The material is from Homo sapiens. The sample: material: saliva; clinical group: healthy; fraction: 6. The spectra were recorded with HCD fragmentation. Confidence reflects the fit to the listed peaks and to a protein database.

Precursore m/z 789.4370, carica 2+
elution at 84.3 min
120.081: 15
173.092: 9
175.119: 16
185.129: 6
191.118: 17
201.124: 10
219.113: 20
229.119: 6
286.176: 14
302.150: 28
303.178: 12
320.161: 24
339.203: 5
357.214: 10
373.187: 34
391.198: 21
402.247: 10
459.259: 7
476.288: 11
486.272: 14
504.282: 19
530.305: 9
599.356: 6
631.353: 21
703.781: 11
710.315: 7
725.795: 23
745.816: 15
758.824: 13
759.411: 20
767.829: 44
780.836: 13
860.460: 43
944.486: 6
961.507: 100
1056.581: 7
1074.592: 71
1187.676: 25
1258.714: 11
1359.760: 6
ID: AFTALLTTQTQVQR
Reliability: 0.99
Close rivals: none
Mods: none | Calculated mass: 1576.8573 Da | Precursor error: +1.4 ppm | Explained intensity: 78% | Species: Homo sapiens | Order not fixed by the main ion series: A1-F2
Fragment annotation:
961.51,y8
1074.59,y9
860.46,y7
373.19,b4-H2O
302.15,b3-H2O
1187.68,y10
320.16,b3
631.35,y5
391.20,b4
219.11,b2
759.41,y6
504.28,b5
191.12,a2
175.12,y1
120.08,immonium F
286.18,int(TAL)
486.27,b5-H2O
303.18,y2
476.29,a5
1258.71,y11
402.25,y3
530.31,y4
173.09,int(TA)
1056.58,y9-H2O
185.13,int(AL)
599.36,b6-H2O
944.49,y8-NH3
1359.76,y12